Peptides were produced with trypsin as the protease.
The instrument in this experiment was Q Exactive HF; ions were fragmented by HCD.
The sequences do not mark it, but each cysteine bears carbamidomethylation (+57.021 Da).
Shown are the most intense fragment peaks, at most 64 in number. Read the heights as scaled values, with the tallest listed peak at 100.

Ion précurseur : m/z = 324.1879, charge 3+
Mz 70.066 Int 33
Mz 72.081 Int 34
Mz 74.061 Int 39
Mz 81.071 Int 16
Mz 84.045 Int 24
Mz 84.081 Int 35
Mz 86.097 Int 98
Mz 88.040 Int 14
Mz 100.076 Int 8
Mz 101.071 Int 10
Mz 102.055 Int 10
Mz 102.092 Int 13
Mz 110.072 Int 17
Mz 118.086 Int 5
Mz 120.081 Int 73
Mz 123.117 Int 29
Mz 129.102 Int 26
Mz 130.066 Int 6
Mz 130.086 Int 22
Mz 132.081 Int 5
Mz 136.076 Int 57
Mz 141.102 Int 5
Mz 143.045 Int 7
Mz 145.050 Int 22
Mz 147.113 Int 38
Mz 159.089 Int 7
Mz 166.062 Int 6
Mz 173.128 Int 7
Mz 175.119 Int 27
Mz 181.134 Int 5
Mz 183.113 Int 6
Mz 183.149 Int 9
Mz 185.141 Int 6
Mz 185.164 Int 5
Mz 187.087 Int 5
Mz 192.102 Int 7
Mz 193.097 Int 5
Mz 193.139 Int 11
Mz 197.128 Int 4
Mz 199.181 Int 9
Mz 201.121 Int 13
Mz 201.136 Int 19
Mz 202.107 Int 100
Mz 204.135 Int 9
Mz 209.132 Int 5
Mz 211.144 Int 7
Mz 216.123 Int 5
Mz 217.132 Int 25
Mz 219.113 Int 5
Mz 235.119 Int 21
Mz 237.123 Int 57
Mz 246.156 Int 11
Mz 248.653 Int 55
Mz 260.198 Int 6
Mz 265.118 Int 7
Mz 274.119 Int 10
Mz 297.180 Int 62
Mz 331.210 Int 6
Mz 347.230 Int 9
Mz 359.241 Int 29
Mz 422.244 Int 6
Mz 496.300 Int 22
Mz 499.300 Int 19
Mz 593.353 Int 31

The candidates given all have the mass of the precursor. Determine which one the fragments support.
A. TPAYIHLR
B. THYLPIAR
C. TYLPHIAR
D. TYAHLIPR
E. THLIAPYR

C, TYLPHIAR. Ion matches (b and y): 1 for A, 3 for B, 8 for C, 2 for D and 1 for E.

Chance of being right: 0.99
Explained peaks:
y1 +R 175.119
y2 +A 246.156
y3 +I 359.241
y4 +H 496.300
y4++ 248.653
y5 +P 593.353
y5++ 297.180
b2 +TY 265.118
a1 74.061
a2 237.123
int LP-CO 183.149
int LP 211.144
int PH 235.119
imm P 70.066
imm L/I 86.097
imm H 110.072
imm Y 136.076